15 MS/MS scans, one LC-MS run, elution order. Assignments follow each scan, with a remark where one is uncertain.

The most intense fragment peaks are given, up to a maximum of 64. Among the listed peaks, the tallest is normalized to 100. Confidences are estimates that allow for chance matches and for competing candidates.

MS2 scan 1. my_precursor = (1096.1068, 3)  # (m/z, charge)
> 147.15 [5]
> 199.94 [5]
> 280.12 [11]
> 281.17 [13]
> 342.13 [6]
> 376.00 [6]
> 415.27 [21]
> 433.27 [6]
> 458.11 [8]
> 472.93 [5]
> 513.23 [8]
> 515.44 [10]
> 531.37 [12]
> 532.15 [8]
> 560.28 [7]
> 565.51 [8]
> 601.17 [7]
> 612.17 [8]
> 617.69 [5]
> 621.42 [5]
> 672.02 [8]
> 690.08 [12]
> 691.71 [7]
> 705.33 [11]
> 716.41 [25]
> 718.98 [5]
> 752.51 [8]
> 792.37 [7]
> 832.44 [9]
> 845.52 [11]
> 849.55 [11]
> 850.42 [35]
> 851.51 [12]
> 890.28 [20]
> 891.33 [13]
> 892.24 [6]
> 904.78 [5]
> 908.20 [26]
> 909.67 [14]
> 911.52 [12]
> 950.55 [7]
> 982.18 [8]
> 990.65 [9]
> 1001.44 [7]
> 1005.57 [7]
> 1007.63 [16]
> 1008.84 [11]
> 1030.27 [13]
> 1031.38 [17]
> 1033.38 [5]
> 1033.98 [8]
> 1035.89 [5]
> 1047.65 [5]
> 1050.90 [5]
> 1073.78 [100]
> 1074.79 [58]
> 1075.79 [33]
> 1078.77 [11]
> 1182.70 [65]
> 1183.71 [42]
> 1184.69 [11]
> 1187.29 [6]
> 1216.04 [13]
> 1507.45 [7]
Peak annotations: no ion series assigned
Call: unknown

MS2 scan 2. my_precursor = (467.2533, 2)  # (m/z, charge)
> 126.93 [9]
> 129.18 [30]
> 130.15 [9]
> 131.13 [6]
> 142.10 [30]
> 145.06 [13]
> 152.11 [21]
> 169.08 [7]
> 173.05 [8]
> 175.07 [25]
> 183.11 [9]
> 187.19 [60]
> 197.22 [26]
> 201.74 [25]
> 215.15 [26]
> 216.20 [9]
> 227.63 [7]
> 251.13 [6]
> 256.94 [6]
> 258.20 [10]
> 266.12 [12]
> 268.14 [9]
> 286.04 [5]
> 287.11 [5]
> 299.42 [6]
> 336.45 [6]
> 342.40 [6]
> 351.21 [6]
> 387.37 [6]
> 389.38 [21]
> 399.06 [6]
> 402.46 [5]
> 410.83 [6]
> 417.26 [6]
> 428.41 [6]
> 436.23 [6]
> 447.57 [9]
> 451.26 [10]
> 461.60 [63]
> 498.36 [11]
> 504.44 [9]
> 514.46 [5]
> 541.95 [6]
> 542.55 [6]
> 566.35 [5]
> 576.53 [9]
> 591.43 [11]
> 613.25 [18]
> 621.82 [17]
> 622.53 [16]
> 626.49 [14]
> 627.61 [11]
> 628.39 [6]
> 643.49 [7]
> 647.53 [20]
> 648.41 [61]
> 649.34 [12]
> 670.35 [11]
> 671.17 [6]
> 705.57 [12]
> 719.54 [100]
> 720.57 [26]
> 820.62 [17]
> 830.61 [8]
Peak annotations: 175.07: y1 +R; 389.38: y3 +TL; 504.44: y4 +D; 591.43: y5 +S; 648.41: y6 +G; 719.54: y7 +A; 820.62: y8 +T; 410.83: y8²⁺; 215.15: b2 +LT; 197.22: b2-H2O; 268.14: b3-H2O; 187.19: a2; 258.20: a3; 649.34: y6 13C; 720.57: y7 13C
Call: LTAGSDTLR - 98%

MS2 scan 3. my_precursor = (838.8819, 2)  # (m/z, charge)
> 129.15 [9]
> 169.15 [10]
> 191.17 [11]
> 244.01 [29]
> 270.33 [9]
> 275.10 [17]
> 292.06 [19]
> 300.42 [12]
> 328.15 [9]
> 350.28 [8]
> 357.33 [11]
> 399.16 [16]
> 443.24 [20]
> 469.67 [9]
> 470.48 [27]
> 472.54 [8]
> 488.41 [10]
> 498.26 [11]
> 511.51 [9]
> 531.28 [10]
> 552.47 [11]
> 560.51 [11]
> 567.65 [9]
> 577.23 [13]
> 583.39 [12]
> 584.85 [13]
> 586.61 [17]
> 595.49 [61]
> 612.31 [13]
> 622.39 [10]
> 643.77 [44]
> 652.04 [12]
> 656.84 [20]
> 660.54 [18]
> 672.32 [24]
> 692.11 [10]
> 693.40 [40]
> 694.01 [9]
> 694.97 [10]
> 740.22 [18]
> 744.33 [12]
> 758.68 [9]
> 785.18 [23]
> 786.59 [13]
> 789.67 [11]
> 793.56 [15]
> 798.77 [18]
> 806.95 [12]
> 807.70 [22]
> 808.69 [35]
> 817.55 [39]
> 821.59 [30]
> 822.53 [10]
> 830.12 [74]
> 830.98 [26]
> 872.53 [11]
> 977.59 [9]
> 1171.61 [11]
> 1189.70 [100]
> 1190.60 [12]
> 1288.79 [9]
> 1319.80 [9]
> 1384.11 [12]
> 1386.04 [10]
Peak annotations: no ion series assigned
Call: unknown

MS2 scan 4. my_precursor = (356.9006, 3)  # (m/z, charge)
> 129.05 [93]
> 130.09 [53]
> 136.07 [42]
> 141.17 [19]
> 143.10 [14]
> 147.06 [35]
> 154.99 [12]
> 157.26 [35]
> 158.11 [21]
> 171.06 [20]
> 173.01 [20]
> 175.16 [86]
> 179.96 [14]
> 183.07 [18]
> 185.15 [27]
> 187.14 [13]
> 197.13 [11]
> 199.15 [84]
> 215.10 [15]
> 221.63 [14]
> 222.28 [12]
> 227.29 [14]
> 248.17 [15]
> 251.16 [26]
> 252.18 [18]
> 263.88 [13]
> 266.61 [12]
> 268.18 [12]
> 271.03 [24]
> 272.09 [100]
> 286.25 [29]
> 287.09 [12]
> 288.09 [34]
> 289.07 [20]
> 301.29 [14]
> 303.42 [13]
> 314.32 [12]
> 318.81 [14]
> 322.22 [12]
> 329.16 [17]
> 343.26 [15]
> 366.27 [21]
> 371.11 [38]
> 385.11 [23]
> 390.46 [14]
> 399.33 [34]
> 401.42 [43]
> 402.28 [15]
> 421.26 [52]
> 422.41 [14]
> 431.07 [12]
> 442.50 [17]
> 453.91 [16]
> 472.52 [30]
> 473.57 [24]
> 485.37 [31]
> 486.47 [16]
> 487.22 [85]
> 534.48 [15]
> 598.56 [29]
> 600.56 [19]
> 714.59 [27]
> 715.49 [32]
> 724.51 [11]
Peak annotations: 175.16: y1 +R; 288.09: y2 +L; 401.42: y3 +L; 472.52: y4 +A; 272.09: y5²⁺ +A; 600.56: y6 +G; 714.59: y8 +GG; 227.29: b2 +LI; 157.26: y1-H2O; 199.15: a2; 402.28: y3 13C
Call: LIKGGGAALLR - 95%

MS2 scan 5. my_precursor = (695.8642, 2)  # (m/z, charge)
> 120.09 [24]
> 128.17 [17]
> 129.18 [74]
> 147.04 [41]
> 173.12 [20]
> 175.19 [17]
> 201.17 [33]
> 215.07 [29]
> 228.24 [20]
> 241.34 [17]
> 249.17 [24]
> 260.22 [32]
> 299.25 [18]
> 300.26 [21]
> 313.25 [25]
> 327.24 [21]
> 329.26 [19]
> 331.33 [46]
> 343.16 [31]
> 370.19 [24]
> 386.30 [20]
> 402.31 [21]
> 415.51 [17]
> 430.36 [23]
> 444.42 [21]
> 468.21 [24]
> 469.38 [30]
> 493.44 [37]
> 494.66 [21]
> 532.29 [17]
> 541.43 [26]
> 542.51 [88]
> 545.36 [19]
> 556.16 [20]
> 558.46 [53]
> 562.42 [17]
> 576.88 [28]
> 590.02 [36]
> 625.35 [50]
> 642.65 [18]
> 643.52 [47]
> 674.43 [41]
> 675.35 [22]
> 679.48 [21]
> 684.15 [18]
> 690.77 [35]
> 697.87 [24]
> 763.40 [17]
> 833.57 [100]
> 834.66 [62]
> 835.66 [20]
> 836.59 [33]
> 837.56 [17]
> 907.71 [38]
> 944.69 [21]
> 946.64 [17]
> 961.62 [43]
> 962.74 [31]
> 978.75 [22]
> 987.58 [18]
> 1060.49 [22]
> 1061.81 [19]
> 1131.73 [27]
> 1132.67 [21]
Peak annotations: 175.19: y1 +R; 833.57: y7; 961.62: y8 +Q; 1131.73: y10 +AV; 260.22: b2 +MK; 331.33: b3 +A; 430.36: b4 +V; 558.46: b5 +Q; 313.25: b3-H2O; 541.43: b5-NH3; 402.31: a4; 834.66: y7 13C; 962.74: y8 13C; 1132.67: y10 13C
Call: MKAVQPEMTSIR - 75%

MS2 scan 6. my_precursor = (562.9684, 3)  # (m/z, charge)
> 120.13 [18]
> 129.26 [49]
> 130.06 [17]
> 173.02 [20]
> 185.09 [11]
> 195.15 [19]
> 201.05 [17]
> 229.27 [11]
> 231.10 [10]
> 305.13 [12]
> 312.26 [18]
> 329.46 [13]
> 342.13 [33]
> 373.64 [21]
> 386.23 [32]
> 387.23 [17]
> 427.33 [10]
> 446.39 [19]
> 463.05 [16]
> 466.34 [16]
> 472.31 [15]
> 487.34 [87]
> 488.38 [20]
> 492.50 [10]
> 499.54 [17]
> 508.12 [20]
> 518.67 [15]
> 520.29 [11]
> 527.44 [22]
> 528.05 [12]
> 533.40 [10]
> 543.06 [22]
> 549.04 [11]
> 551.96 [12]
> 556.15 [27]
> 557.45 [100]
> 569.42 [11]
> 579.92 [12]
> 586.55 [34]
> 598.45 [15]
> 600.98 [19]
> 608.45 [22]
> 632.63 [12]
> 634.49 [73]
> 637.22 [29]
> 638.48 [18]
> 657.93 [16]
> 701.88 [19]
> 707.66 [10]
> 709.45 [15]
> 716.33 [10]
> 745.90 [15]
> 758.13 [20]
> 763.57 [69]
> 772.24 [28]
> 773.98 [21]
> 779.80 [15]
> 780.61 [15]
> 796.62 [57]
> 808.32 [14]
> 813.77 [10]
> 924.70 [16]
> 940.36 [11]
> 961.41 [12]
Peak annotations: no ion series assigned
Call: no confident match

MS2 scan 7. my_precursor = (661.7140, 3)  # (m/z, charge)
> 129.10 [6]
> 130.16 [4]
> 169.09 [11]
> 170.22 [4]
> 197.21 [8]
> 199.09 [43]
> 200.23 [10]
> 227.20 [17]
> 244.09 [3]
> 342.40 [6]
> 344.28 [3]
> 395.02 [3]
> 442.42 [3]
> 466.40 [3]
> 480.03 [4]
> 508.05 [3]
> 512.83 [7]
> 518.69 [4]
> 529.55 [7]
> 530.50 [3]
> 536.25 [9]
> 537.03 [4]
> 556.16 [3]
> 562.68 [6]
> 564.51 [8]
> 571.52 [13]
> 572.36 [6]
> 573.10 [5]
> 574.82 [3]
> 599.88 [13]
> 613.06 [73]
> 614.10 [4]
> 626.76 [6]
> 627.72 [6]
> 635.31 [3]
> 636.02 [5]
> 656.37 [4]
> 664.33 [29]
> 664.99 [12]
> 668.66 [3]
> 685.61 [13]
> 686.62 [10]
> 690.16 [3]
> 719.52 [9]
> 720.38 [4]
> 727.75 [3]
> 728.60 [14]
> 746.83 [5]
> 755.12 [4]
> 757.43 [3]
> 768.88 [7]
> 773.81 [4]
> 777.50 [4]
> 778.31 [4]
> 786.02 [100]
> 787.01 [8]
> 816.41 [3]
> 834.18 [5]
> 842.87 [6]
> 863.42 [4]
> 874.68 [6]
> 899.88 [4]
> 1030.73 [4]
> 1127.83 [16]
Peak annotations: no ion series assigned
Call: no reliable match

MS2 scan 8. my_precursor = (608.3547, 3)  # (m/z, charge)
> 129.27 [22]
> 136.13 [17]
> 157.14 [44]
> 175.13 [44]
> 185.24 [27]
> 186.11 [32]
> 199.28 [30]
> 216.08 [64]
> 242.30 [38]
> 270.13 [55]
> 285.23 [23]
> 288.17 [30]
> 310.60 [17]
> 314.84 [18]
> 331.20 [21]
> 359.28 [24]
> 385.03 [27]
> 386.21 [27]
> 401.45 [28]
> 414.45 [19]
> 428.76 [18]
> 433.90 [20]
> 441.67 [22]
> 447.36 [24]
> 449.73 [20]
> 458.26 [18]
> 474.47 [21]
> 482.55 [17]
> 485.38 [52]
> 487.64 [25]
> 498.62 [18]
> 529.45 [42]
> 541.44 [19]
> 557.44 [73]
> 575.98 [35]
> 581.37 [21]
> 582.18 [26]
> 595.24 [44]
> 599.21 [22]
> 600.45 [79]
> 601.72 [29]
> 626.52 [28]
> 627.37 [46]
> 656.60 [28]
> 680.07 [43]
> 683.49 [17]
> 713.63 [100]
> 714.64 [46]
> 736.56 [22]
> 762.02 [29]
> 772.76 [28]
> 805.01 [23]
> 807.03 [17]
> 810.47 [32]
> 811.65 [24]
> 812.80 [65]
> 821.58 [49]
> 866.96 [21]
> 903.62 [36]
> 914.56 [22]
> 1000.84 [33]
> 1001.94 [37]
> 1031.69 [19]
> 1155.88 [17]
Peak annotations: no ion series assigned
Call: no peptide assigned

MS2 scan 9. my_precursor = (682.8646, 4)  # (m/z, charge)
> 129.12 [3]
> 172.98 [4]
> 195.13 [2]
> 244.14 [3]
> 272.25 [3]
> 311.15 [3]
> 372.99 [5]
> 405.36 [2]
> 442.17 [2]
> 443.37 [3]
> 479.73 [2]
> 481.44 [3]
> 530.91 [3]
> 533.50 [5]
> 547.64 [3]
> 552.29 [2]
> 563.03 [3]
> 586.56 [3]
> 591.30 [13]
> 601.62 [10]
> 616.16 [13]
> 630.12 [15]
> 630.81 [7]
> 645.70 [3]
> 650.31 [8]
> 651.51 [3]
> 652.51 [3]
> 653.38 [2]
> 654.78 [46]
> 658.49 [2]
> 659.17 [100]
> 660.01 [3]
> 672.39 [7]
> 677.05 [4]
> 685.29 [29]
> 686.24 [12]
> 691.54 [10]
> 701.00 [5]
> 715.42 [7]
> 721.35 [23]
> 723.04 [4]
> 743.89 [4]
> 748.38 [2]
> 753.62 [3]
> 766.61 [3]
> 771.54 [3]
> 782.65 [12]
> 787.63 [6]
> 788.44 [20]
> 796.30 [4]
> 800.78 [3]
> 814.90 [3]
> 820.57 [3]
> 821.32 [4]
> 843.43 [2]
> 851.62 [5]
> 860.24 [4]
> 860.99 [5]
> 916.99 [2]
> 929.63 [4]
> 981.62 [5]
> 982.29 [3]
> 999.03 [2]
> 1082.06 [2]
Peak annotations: no ion series assigned
Call: unidentified

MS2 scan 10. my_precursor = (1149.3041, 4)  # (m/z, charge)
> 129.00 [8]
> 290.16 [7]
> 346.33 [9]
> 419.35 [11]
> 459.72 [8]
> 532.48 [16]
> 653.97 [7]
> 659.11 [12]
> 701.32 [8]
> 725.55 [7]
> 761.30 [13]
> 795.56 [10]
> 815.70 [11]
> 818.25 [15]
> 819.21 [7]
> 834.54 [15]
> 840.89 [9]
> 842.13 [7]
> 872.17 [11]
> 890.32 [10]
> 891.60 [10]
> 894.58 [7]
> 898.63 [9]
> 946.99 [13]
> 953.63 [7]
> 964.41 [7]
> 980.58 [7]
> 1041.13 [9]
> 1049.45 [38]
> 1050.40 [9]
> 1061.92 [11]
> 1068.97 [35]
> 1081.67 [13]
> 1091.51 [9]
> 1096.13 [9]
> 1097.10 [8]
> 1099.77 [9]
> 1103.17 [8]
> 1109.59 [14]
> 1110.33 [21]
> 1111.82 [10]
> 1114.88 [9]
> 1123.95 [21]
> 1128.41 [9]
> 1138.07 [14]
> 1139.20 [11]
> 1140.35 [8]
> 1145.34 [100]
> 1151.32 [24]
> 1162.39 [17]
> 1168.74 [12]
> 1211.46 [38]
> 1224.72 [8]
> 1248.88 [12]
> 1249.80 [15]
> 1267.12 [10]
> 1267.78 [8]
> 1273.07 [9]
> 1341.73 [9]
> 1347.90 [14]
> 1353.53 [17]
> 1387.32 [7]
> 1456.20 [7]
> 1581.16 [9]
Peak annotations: no ion series assigned
Call: no reliable match

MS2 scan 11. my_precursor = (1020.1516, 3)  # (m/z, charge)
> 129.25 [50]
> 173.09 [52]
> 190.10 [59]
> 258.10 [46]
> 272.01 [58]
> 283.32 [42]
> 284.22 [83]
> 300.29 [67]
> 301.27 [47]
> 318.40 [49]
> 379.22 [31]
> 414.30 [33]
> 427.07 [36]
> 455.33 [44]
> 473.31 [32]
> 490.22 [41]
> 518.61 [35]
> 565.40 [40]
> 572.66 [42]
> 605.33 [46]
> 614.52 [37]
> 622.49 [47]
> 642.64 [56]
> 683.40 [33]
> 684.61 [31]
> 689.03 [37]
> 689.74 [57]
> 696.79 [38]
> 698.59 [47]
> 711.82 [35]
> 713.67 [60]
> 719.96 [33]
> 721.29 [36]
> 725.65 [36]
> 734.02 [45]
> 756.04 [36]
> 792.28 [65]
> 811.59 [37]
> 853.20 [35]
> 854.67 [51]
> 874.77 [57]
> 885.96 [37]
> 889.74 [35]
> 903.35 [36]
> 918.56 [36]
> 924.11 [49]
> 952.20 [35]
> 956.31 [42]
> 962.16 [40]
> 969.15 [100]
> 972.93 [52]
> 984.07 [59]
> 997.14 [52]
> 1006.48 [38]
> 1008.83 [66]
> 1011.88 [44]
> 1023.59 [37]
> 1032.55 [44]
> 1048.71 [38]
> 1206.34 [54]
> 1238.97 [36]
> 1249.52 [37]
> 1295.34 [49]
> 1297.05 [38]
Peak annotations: no ion series assigned
Call: no confident match

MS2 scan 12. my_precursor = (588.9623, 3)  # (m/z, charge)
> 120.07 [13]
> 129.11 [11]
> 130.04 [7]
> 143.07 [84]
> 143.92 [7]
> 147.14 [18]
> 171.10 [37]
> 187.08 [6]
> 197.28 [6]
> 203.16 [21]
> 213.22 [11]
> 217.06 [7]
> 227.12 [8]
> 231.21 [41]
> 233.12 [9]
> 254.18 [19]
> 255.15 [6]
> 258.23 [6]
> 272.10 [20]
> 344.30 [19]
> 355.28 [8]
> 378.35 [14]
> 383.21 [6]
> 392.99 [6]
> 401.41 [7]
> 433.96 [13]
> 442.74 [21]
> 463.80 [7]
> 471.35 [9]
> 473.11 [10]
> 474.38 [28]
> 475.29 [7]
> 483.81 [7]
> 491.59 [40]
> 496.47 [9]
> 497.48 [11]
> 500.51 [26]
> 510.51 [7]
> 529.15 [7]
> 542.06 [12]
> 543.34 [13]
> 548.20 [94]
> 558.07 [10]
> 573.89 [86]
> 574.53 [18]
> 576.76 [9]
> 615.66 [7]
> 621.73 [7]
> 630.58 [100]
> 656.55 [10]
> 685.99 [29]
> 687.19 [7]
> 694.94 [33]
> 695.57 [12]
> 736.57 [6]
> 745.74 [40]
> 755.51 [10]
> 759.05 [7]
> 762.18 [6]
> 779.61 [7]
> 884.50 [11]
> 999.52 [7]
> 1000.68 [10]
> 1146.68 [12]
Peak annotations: no ion series assigned
Call: unknown

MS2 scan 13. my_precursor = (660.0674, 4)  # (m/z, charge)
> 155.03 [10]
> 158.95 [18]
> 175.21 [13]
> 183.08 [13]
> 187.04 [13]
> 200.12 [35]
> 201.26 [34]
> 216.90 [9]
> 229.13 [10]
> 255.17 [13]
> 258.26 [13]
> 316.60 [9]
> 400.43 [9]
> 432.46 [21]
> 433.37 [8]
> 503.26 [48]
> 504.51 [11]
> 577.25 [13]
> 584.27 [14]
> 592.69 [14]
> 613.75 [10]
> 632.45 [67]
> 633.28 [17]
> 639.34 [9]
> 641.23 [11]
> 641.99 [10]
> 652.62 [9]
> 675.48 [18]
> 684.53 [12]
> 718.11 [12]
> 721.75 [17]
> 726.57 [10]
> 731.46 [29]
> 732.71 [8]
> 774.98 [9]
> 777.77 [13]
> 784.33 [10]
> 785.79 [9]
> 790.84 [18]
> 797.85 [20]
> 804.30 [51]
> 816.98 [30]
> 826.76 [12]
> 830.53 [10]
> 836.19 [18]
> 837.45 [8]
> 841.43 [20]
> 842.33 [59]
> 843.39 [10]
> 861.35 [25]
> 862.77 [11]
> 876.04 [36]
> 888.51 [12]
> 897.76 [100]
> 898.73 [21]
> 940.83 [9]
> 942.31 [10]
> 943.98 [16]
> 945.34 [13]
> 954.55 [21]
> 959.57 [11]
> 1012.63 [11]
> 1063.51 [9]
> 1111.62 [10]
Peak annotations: no ion series assigned
Call: not identified

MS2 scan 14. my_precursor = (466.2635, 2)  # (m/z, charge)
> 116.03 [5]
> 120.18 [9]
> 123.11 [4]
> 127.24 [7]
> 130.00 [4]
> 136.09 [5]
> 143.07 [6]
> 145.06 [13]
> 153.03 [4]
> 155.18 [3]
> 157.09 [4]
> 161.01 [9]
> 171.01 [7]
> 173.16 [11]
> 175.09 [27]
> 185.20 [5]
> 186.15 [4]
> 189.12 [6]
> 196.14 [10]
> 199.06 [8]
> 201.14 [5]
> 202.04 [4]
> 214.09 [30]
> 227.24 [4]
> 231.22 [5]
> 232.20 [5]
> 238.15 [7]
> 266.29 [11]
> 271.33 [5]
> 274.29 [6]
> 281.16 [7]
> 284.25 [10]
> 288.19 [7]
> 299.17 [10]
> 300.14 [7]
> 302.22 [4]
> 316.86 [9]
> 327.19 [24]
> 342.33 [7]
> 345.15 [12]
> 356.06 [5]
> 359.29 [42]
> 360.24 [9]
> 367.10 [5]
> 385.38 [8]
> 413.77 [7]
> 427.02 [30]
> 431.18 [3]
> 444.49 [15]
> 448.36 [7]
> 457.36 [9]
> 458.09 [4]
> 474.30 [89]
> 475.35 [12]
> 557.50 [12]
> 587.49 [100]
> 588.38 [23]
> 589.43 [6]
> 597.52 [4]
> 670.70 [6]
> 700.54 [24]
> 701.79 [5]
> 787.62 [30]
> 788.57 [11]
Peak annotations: 175.09: y1 +R; 288.19: y2 +I; 474.30: y4 +EG; 587.49: y5 +I; 189.12: b2 +GM; 157.09: y1-H2O; 171.01: b2-H2O; 161.01: a2; 327.19: b3-H2O or y3-H2O; 345.15: b3 or y3; 457.36: precursor-H2O²⁺; 475.35: y4 13C; 588.38: y5 13C
Call: GMRIEGIR - 65%

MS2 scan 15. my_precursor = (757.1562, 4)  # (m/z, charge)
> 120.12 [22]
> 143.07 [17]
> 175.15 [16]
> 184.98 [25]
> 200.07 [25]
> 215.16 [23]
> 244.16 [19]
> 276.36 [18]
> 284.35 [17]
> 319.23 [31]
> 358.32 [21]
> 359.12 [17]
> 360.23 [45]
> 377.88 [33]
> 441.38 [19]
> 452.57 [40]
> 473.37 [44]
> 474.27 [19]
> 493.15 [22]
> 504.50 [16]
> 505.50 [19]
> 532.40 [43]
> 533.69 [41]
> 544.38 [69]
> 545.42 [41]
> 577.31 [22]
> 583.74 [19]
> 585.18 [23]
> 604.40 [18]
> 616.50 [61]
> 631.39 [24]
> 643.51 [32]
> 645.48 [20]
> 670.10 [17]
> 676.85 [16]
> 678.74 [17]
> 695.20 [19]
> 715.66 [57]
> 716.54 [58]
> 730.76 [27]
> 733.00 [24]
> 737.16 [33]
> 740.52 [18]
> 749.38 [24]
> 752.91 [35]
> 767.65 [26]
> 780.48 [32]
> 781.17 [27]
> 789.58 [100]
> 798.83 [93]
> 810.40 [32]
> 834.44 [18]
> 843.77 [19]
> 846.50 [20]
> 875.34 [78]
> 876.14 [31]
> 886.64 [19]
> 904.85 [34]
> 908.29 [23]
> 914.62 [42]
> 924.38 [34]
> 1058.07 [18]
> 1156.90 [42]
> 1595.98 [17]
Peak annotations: 175.15: y1 +R; 616.50: y6; 715.66: y7 +V; 358.32: y7²⁺; 670.10: b13²⁺; 749.38: b15²⁺ +AS; 1595.98: b16 +V; 798.83: b16²⁺; 904.85: b18²⁺ +PD; 789.58: b16-H2O²⁺; 752.91: precursor-H2O⁴⁺; 120.12: immonium F
Call: ALDAIKRGDSPTLASVPDGFDALVAADLAR - 90%

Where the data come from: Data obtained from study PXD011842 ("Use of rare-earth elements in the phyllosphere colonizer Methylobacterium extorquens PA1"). organism=Methylorubrum extorquens PA1. Conditions of this sample: strain: PA1; material: bacterial cells. Protein cleavage by trypsin. The instrument was Orbitrap Fusion, and the fragmentation method was HCD. Fragments were measured at unit resolution, so match them within 0.5 m/z.